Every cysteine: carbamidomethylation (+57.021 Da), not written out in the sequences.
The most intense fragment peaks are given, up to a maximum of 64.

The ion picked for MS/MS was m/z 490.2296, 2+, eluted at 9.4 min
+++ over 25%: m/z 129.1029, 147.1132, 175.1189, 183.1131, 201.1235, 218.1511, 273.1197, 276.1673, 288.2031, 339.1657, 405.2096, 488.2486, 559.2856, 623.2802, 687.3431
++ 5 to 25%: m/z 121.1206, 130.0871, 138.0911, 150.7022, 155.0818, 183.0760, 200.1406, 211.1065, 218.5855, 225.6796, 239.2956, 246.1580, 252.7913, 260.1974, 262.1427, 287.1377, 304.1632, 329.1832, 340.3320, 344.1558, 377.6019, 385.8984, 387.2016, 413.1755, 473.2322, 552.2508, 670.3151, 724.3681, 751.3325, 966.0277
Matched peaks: 175.1189 = y1, 304.1632 = y2, 405.2096 = y3, 552.2508 = y4, 623.2802 = y5, 751.3325 = y6, 287.1377 = y2-NH3, 387.2016 = y3-H2O, 488.2486 = y4-CH4SO, 559.2856 = y5-CH4SO, 687.3431 = y6-CH4SO, 211.1065 = b2-H2O, 339.1657 = b3-H2O, 201.1235 = a2, 329.1832 = a3
Putative peptide: EVQAM(ox)TER - 99%
Error: +0.6 ppm
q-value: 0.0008
From protein: Inosine-5'-monophosphate dehydrogenase (guaB, B4EY60)
Protein positions: 108-115
Organism: Proteus mirabilis
Measured neutral mass: 978.445 Da
Residues whose order the peaks leave open: E1-V2

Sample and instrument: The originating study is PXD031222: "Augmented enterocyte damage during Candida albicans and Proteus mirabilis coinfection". Species listed for the study: Candida albicans and Proteus mirabilis HI4320. The sample: strain: HI4320; medium: KBM cell culture medium; treatment: none (unconditioned medium); time: 5 h. Proteolysis was carried out with trypsin. The instrument used was Q Exactive HF.